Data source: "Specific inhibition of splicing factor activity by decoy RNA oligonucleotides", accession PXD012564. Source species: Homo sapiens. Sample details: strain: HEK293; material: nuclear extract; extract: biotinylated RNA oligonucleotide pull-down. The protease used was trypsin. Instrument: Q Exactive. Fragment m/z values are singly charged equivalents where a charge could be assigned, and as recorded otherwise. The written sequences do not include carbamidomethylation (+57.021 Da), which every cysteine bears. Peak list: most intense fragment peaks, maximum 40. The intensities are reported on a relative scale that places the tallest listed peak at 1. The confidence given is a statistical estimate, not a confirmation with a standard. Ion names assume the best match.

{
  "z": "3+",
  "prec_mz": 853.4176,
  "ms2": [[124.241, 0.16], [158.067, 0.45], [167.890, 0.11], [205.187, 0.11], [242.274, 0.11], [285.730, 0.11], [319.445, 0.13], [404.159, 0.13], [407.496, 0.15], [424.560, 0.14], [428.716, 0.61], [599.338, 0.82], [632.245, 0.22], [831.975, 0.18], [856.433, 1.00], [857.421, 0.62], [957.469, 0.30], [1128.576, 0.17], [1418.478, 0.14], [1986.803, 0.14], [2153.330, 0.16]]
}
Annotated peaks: 856.433 y_9+; 428.716 y_9++; 957.469 y_10+ +T; 599.338 b_5+
Interpretation: KEELVPSEEDFQGITPGAQGPSSR
Reliability: 60%
Measured neutral mass: 2557.231 Da